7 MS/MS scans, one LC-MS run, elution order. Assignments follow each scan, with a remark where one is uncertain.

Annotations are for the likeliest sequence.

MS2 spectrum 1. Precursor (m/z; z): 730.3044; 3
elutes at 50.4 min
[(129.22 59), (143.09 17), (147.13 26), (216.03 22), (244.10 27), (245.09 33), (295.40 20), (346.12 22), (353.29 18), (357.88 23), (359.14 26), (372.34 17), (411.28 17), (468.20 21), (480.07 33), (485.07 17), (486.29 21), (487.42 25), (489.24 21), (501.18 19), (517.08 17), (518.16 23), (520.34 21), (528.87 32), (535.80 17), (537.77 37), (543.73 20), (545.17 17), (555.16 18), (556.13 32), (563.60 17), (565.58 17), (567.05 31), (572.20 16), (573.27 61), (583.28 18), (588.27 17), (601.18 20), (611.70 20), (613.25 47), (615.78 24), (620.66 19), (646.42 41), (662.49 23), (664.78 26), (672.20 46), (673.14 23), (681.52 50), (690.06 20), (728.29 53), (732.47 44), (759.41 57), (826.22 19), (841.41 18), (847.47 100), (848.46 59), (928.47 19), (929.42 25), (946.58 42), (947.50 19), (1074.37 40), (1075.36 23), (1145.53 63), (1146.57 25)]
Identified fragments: y1-H2O (129.22); y1 (147.13); y4 or a5 (489.24); b9-H2O^2 (520.34); b10-H3PO4^2 (537.77); y10^2 (567.05); b11-H3PO4^2 (573.27); b11-H2O^2 (613.25); b6 (646.42); b12^2 (672.20); y6 (732.47); y7 (847.47); y7 isotope (848.46); y8 (946.58); y8 isotope (947.50); b11-H3PO4 (1145.53); b11-H3PO4 isotope (1146.57)
Peptide: KSEGDEES[Phospho]DDAVDENDVKK (confidence 0.95)
Chemical formula: C83H134N23O44P | Species: Saccharomyces cerevisiae | Precursor neutral mass: 2187.891 Da

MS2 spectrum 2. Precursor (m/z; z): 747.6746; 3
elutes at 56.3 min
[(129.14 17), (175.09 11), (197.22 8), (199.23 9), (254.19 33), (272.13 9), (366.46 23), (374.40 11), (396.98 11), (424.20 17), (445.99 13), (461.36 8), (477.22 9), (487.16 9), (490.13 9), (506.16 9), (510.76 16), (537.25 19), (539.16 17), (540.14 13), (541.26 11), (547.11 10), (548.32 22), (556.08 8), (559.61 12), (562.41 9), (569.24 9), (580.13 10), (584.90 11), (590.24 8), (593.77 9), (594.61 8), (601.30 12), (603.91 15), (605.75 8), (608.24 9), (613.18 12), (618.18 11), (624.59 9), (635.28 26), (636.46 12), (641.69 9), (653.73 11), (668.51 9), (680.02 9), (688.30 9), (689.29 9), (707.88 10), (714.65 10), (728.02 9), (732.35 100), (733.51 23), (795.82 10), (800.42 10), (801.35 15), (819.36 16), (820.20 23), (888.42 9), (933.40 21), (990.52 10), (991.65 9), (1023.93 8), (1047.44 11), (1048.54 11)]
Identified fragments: a1 (129.14); y1 (175.09); b2 (254.19); b4-H3PO4 (424.20); y5 (461.36); y6 (548.32); b14-H3PO4^2 (605.75); b6-H3PO4 (608.24); y7 (635.28); y7 isotope (636.46); y16^2 (668.51); b6-H2O (688.30); b6-NH3 (689.29); y8 (732.35); y8 isotope (733.51); b7-H2O or y9-H2O (801.35); y9 or b7 (819.36); b8-H2O (888.42); y10 (933.40); y11 (990.52); y12 (1047.44)
Peptide: RPTS[Phospho]PSISGSGSGGNSPSSSAGAR (confidence 0.70); or RPT[Phospho]SPSISGSGSGGNSPSSSAGAR (confidence 0.15); or RPTSPS[Phospho]ISGSGSGGNSPSSSAGAR (confidence 0.10)
Same sequence; the site is what is uncertain.
Species: Saccharomyces cerevisiae | Precursor neutral mass: 2240.002 Da

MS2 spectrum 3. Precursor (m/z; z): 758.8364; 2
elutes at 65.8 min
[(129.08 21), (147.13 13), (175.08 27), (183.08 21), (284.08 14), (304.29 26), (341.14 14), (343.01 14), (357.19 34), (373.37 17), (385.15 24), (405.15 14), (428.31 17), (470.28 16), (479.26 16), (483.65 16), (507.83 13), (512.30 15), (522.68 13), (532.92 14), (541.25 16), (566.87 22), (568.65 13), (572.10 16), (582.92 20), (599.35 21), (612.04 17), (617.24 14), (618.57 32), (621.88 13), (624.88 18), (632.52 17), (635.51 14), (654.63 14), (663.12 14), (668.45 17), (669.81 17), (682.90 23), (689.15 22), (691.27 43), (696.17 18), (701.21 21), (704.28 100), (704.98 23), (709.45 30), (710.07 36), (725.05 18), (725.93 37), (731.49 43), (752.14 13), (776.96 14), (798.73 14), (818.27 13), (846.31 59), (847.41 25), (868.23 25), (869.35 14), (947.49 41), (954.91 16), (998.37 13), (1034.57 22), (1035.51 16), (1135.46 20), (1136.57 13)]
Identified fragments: y1 (175.08); b2-H3PO4 (183.08); b3-H3PO4 (284.08); y2 (304.29); b4-H3PO4 (385.15); y3 (405.15); y11^2 (618.57); precursor-H3PO4^2 (710.07); y7 (846.31); y7 isotope (847.41); y8 (947.49); y9 (1034.57); y9 isotope (1035.51); y10 (1135.46); y10 isotope (1136.57)
Peptide: S[Phospho]ITTSTSPEQTER (confidence 0.85); or SIT[Phospho]TSTSPEQTER (confidence 0.10)
Same sequence; the site is what is uncertain.
Chemical formula: C57H98N17O29P | Species: Saccharomyces cerevisiae | Precursor neutral mass: 1515.658 Da

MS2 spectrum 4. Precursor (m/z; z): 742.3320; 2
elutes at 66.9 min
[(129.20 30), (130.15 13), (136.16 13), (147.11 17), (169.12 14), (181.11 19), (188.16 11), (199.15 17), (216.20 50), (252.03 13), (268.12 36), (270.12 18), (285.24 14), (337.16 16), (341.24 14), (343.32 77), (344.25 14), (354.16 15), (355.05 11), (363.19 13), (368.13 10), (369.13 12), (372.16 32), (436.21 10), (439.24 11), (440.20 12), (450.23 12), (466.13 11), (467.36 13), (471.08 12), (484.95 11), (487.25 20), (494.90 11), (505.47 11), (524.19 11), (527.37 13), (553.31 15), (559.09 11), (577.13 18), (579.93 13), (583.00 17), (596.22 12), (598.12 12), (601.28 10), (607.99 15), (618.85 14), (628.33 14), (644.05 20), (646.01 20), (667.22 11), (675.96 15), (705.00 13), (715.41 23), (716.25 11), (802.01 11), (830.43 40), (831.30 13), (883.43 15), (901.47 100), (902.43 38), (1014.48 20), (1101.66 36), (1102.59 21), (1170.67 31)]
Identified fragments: y1-H2O (129.20); y1 (147.11); a2 (188.16); b2-NH3 (199.15); b2 (216.20); b3-H3PO4 (285.24); y3 (343.32); b4-H3PO4 (372.16); y5 (487.25); y6 (601.28); y7 (715.41); y7 isotope (716.25); y8 (830.43); y8 isotope (831.30); b8 (883.43); y9 (901.47); y9 isotope (902.43); y10 (1014.48); y11 (1101.66); y11 isotope (1102.59); y12-H3PO4 (1170.67)
Peptide: SQS[Phospho]SIADNNGSPVK (confidence 0.85); or SQSS[Phospho]IADNNGSPVK (confidence 0.10)
Same sequence; the site is what is uncertain.
Chemical formula: C56H95N18O27P | Species: Saccharomyces cerevisiae | Precursor neutral mass: 1482.649 Da

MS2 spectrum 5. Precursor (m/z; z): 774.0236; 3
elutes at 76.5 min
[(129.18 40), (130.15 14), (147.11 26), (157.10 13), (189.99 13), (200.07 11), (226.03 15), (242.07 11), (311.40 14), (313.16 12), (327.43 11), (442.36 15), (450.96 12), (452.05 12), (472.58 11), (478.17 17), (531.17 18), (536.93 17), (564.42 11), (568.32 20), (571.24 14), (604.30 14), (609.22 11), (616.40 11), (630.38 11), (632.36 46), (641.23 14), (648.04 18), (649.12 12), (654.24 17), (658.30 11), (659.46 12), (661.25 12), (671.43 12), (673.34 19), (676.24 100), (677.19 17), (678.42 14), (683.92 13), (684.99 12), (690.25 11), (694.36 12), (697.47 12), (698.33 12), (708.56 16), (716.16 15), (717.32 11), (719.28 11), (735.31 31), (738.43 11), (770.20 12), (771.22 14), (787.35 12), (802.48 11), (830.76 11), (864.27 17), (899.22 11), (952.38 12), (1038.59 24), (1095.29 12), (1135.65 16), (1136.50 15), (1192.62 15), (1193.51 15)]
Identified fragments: y1-H2O (129.18); y1 (147.11); b2 (200.07); y4 (478.17); y11^2 (568.32); b6-H3PO4 (571.24); y6-H2O (630.38); y13^2 (661.25); b13-H2O^2 (676.24); y7 (735.31); b7 (770.20); y8 (864.27); b8 (899.22); y10 or b21-H3PO4^2 (1038.59); y11 (1135.65); y12 (1192.62)
Peptide: KAS[Phospho]QSSTETQGPSSESGLMTVK (confidence 0.35); or KASQS[Phospho]STETQGPSSESGLMTVK (confidence 0.25); or KASQSSTET[Phospho]QGPSSESGLMTVK (confidence 0.15); or KASQSS[Phospho]TETQGPSSESGLMTVK (confidence 0.15)
Same sequence; the site is what is uncertain.
Species: Saccharomyces cerevisiae | Precursor neutral mass: 2319.049 Da

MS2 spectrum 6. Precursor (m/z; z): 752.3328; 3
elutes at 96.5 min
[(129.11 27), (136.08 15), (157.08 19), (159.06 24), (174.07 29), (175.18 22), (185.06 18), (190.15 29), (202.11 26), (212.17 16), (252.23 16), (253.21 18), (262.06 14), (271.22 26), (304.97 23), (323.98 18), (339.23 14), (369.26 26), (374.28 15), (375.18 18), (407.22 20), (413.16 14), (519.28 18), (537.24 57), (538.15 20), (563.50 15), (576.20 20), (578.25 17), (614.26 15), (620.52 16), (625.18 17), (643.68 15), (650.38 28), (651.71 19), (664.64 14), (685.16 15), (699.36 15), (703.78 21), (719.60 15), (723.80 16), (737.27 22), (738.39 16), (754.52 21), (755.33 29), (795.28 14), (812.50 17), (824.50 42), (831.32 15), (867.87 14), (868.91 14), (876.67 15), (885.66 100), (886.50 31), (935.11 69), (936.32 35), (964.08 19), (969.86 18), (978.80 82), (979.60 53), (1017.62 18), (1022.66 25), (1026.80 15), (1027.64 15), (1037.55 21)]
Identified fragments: immonium Y (136.08); y1-H2O (157.08); a2 (174.07); b2-NH3 (185.06); b2 (202.11); y3 (374.28); y4 (537.24); y4 isotope (538.15); y5 or b6 (650.38); y6 (737.27); b14-H3PO4^2 or y13-H3PO4^2 (754.52); y7 (824.50); y15-H3PO4^2 (885.66); y17-H3PO4^2 (978.80)
Peptide: NSSVFDREVS[Phospho]DDSSLYAQR (confidence 0.90); or NSS[Phospho]VFDREVSDDSSLYAQR (confidence 0.05)
Same sequence; the site is what is uncertain.
Chemical formula: C90H140N27O39P | Species: Saccharomyces cerevisiae | Precursor neutral mass: 2253.977 Da

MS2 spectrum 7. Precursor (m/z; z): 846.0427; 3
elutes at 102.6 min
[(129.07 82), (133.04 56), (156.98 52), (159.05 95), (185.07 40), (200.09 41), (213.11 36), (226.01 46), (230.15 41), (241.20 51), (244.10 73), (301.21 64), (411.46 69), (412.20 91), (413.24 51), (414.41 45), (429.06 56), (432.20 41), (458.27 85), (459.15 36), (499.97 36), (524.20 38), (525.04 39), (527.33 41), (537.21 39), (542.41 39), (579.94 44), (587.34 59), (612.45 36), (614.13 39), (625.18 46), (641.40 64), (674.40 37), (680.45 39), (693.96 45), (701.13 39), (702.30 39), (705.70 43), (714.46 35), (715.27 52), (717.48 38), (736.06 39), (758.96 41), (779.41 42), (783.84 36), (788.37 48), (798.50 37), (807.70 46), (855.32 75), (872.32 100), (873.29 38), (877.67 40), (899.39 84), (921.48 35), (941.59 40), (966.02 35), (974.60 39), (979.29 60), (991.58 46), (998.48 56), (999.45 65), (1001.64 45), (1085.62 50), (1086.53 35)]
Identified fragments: y1-H2O (129.07); b4 (429.06); y4 (458.27); y4 isotope (459.15); y5 (625.18); b8 (872.32); b8 isotope (873.29); b16^2 or y8-H3PO4 (899.39)
Peptide: QTAQLSNEFC[Carbamidomethyl]SSSVEENS[Phospho]PTIK (confidence 0.90)
Chemical formula: C101H163N28O44PS | Species: Saccharomyces cerevisiae | Precursor neutral mass: 2535.106 Da

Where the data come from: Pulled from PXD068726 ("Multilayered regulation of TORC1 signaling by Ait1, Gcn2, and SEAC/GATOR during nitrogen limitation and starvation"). The sample was obtained from Saccharomyces cerevisiae. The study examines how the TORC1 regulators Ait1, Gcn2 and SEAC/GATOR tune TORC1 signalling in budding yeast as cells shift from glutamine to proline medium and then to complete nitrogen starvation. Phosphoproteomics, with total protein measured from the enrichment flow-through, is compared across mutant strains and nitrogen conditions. Proteins were digested with trypsin. Spectra were acquired on Orbitrap Fusion Lumos. Fragment masses are of low resolution, good to about 0.5 m/z.